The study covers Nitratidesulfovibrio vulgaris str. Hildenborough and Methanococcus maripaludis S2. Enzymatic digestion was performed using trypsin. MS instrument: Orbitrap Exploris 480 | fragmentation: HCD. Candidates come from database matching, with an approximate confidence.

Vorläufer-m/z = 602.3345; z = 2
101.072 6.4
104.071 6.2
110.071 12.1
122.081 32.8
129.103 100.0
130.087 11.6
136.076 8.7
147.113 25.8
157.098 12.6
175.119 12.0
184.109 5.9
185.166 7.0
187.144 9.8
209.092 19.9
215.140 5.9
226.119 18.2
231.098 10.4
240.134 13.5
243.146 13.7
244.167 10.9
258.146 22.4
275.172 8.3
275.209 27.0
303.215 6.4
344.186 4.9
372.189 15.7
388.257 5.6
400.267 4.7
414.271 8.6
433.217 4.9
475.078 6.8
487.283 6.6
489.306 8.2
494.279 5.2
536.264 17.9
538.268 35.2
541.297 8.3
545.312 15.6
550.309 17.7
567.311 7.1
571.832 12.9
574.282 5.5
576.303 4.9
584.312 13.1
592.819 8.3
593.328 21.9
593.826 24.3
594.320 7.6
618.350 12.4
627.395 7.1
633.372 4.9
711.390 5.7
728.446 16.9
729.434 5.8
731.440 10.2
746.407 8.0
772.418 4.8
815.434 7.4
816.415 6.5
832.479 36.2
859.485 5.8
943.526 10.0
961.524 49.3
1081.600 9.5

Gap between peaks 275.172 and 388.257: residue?
Gap 113.085: leucine or isoleucine (L/I), residue mass 113.084.

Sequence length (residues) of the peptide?
10 residues long.

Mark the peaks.
- 101.072: immonium Q
- 129.103: y1-H2O
- 130.087: y1-NH3
- 147.113: y1
- 226.119: b2-NH3
- 243.146: b2
- 258.146: y2-NH3
- 275.172: y2
- 372.189: b3
- 388.257: y3
- 489.306: y4
- 545.312: y9++
- 593.328: p-H2O++
- 593.826: p-NH3++
- 618.350: y5
- 731.440: y6
- 816.415: b7
- 832.479: y7
- 961.524: y8

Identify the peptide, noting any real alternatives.
NKETIETLQK
Conf.: secure

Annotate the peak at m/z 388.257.
The ion y3 accounts for m/z 388.257: the last 3 residues (LQK), charge 1+.

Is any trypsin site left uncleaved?
1; cleavage was missed after K2.

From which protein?
Chromosome partition protein Smc (smc1, Q6LXF4, Methanococcus maripaludis), residues 445 to 454.